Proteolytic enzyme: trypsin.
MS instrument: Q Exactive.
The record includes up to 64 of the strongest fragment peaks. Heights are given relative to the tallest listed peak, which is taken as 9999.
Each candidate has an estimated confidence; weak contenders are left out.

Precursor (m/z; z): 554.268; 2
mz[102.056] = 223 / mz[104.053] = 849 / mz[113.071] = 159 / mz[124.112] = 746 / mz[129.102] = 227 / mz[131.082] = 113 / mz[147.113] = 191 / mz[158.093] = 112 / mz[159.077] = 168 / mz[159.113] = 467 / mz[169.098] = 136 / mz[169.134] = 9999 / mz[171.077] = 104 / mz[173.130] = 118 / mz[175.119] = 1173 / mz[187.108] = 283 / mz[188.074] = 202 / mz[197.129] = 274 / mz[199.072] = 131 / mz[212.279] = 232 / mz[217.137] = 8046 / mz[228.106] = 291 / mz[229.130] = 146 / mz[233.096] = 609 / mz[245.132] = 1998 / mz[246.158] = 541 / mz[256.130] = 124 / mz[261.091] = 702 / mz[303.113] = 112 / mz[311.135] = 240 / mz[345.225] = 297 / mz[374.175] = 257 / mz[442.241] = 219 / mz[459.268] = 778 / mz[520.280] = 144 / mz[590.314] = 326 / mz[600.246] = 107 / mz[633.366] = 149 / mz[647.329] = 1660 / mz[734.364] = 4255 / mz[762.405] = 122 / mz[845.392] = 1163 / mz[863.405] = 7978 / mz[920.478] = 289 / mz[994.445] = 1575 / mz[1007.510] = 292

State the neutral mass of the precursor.
Taking the proton mass 1.00728 off the m/z and then multiplying by 2 gives 1106.521 Da.

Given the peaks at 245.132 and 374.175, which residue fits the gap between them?
Here the gap is 129.043, a match for glutamate (E) with its residue mass of 129.043.

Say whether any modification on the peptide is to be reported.
No modifications to list.

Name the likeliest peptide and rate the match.
#1 LMESGMNVAR (prob. 99%)

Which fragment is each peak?
102.056 imm(E) | 104.053 imm(M) | 158.093 y_1-17 | 175.119 y_1 | 217.137 a_2 | 229.130 y_2-17 | 233.096 internal ME-28 | 245.132 b_2 | 246.158 y_2 | 261.091 internal ME | 303.113 internal GMN | 345.225 y_3 | 374.175 b_3 | 442.241 y_4-17 | 459.268 y_4 | 590.314 y_5 | 647.329 y_6 | 734.364 y_7 | 845.392 y_8-18 | 863.405 y_8 | 994.445 y_9

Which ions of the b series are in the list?
b2 and b3.

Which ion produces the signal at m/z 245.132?
m/z: 245.132 | Ion: b_2 | Description: the first 2 residues (LM), charge 1+

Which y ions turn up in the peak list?
y1, y2, y3, y4, y5, y6, y7, y8 and y9.